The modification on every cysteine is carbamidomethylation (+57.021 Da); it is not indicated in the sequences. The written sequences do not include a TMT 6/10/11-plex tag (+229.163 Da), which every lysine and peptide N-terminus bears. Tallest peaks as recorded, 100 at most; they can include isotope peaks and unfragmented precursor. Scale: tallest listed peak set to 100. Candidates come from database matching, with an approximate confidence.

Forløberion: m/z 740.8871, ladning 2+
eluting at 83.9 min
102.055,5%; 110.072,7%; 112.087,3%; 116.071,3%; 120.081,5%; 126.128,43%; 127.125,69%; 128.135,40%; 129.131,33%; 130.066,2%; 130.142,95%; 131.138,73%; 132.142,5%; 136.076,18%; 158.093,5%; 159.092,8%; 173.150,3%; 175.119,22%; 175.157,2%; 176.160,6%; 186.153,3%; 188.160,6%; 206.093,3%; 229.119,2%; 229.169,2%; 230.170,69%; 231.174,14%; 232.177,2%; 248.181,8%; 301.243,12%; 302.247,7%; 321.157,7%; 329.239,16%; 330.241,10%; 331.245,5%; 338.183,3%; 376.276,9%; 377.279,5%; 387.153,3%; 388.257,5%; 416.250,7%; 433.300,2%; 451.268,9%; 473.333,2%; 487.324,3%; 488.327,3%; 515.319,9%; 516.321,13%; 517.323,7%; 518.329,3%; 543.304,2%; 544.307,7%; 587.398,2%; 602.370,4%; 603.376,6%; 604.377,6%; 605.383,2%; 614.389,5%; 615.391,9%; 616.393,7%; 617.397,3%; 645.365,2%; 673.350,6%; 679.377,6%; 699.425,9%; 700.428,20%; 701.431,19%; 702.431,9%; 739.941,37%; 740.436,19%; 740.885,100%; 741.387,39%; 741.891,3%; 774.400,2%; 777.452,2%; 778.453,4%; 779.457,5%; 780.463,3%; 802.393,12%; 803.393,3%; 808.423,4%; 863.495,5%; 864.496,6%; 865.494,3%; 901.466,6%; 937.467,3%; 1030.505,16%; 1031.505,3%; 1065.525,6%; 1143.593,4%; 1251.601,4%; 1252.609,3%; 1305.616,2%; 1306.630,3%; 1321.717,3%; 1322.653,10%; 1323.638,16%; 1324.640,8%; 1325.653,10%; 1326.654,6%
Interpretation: WQEEVELYR [high]
Calculated monoisotopic mass: 1479.7561 Da; Mass error: +2.4 ppm; Explained intensity: 67%; Bonds covered: 8 of 8; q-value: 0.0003; Observed mass: 1479.760 Da; Order not shown by the fragments: none
Matched peaks: precursor++ at 740.885, tag reporter at 130.142, tag reporter at 131.138, tag reporter at 127.125, cleaved tag at 230.170, tag reporter at 126.128, tag reporter at 128.135, precursor++ M+1 at 741.387, tag reporter at 129.131, y1 at 175.119, immonium Y at 136.076, b6 at 1030.505, cleaved tag M+1 at 231.174, a2 at 516.321, b4 at 802.393, y3 at 451.268, immonium W at 159.092, y2-NH3 at 321.157, a2 M+1 at 517.323, b2 at 544.307, b1 at 416.250, y8 at 1065.525, b3 at 673.350, b5 at 901.466, y5 at 679.377, tag reporter M+1 at 132.142, immonium E at 102.055, y1-NH3 at 158.093, a1 at 388.257, b7 at 1143.593, y6 at 808.423, y2 at 338.183, immonium R-NH3 at 112.087, b6 M+1 at 1031.505, y7 at 937.467, b4 M+1 at 803.393, precursor++ M+2 at 741.891, a2 M+2 at 518.329, internal QEE at 387.153, a4 at 774.400, cleaved tag M+2 at 232.177, a3 at 645.365

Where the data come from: Organism of origin: Felis catus. The sample: material: serum. Enzymatic digestion was performed using trypsin. Measurements were performed with Q Exactive as the instrument.